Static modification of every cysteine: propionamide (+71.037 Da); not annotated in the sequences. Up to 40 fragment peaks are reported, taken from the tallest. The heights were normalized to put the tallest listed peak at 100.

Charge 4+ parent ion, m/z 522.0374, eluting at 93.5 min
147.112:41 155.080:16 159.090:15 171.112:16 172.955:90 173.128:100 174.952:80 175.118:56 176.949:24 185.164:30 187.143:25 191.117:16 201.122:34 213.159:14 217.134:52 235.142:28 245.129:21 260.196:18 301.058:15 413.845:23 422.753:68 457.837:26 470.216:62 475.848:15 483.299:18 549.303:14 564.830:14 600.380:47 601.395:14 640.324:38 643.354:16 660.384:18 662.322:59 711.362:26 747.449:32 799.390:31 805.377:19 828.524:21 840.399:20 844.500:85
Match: EAMRIGAEVYHNLKNVIK
Confidence in the match: 90%
Close rivals: -
Modifications: none
Chemical formula: C92H153N27O26S
Matched intensity: 20%
Cleavages seen: 6 of 17
Protein: Alpha-enolase (ENO1, P06733)
Taxon: Homo sapiens
Peak labels: 147.11 is y1; 260.20 is y2; 470.22 is b4-H2O; 483.30 is y8++; 564.83 is y9++; 601.40 is y5; 640.32 is b6-H2O; 711.36 is b7-H2O; 828.52 is y7; 840.40 is b8-H2O

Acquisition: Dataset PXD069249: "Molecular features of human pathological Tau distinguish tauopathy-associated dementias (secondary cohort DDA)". The sample under study is from Homo sapiens. Recorded for this sample: material: brain tissue, Brodmann area 39; extract: sarkosyl-insoluble fraction; clinical group: corticobasal degeneration. Digestion: trypsin. Acquired on Q Exactive HF with HCD.